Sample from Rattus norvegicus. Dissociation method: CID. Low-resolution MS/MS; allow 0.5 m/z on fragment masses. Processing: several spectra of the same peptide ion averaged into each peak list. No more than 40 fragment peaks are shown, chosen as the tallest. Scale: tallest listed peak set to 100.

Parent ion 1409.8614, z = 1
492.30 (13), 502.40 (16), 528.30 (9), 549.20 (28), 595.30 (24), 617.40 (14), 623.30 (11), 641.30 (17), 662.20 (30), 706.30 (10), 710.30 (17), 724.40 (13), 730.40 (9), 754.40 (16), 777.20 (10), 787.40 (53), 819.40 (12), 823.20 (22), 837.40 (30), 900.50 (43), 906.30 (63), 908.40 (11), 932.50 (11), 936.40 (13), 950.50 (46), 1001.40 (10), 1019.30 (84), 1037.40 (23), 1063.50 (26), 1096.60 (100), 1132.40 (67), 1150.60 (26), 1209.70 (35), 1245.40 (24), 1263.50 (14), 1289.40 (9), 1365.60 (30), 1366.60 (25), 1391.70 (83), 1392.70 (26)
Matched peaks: 617.40 (y5), 730.40 (y6 +L), 787.40 (y7 +G), 900.50 (y8 +I), 1096.60 (y10 +PV), 1209.70 (y11 +L), 623.30 (b6), 908.40 (b9 +GLD), 1037.40 (b10 +E), 1150.60 (b11 +L), 595.30 (a6), 1391.70 (precursor-H2O)
Top hit: ISLPVIGLDELLK
Match probability: 99%
Formula: C66H116N14O19
Theoretical neutral mass: 1408.8541 Da
Cleavages seen: 9 of 12
Residues the ladder does not order: I1-S2, P4-V5, L12-K13